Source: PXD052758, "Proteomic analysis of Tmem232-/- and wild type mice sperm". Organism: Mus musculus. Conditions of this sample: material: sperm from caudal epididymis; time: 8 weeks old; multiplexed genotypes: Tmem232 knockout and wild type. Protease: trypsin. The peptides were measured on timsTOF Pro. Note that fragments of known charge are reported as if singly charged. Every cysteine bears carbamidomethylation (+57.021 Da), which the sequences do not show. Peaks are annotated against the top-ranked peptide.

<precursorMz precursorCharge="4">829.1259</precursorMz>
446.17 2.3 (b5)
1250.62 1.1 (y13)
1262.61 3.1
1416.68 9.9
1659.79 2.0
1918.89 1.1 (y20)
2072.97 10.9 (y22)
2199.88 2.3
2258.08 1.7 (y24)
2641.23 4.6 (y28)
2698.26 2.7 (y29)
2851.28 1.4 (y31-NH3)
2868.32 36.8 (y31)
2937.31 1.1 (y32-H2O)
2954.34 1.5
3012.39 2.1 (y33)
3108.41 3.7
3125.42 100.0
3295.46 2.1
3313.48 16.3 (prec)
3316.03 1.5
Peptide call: GM(ox)PGSP(ox)GGPGNDGKPGPP(ox)GSQGESGRP(ox)GPP(ox)GPSGPR
Confidence in the match: 0.20
Competing matches: GMP(ox)GSP(ox)GGPGNDGKPGPP(ox)GSQGESGRP(ox)GP(ox)PGPSGPR (confidence 0.15)
The site of the modification is ambiguous.
Measured neutral mass: 3312.474 Da